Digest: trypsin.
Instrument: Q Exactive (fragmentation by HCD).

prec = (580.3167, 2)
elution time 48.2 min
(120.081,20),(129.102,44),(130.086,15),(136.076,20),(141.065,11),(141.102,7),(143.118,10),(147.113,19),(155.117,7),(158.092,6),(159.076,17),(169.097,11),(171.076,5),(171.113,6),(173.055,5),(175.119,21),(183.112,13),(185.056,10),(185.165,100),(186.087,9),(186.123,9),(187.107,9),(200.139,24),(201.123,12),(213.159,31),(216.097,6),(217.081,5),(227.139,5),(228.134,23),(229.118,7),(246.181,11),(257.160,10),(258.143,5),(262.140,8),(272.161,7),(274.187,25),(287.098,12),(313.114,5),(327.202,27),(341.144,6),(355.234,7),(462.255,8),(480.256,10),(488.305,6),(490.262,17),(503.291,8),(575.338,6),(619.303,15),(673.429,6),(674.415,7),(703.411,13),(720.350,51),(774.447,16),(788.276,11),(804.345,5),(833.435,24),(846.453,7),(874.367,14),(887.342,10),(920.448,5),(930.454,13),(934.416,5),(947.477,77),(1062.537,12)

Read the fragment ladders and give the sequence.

Precursor neutral mass is 1158.619 Da (m/z 580.3167, charge state 2+).

y ions, from the C-terminus, starting at water plus a proton (19.018):
y1 175.119: +156.101 = R
y2 274.187: +99.068 = V
y4 490.262: +216.075 = a gap that fits D + T, or E + S (order open)
y5 619.303: +129.041 = E
y6 720.350: +101.047 = T
y7 833.435: +113.085 = L/I
y8 947.477: +114.042 = N
Intact peptide (MH+) less the final y ion: 212.15 = a gap that fits L/I + V (order open)

b ladder from the N-terminus, baseline proton = 1.007:
b2 213.159: +212.152 = a gap that fits L/I + V (order open)
b3 327.202: +114.043 = N

These steps get as far as (212.152 Da)NLTE(216.075 Da)VR, leaving the gaps open. Read L as L or I.

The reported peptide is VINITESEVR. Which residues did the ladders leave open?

VI accounts for the 212.152 gap (calc. 212.152).
SE accounts for the 216.075 gap (calc. 216.075).
Whole peptide: calculated 1158.624 Da, measured 1158.619.

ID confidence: very high, 99%
Peak identities:
175.119: y1+
274.187: y2+
490.262: y4+
619.303: y5+
720.350: y6+
833.435: y7+
947.477: y8+
213.159: b2+
327.202: b3+
158.092: y1-NH3+
257.160: y2-NH3+
930.454: y8-NH3+
185.165: a2+
200.139: IN-CO internal
201.123: EV-CO internal
217.081: ES internal
228.134: IN internal
229.118: EV internal